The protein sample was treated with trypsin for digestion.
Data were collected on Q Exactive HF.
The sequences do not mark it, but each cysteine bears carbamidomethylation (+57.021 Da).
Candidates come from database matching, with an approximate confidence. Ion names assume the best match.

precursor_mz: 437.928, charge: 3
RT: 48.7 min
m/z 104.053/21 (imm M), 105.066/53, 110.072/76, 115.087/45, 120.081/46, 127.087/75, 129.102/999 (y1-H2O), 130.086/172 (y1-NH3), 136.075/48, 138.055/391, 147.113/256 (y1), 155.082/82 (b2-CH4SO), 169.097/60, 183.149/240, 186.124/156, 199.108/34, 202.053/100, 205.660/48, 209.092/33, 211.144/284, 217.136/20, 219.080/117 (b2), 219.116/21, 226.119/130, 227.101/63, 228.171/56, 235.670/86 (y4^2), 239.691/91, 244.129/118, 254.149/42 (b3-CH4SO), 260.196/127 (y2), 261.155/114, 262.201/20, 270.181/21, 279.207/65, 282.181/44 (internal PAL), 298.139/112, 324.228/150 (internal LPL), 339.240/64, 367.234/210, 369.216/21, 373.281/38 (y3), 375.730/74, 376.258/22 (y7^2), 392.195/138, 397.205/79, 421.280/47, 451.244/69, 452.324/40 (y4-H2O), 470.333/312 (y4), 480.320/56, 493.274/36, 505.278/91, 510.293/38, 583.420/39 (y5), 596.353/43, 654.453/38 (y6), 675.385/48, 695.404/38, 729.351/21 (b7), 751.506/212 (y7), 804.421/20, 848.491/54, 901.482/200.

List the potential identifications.
AM(ox)VDKPALPLLK
P(correct): 99%

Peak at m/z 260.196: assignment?
m/z 260.196, ion y2, the last 2 residues (LK), charge 1+.

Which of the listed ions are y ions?
y1, y2, y3, y4, y5, y6 and y7.

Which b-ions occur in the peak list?
b2 and b7.

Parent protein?
Elongation factor Ts (tsf, Q8DS12), residues 223 to 234.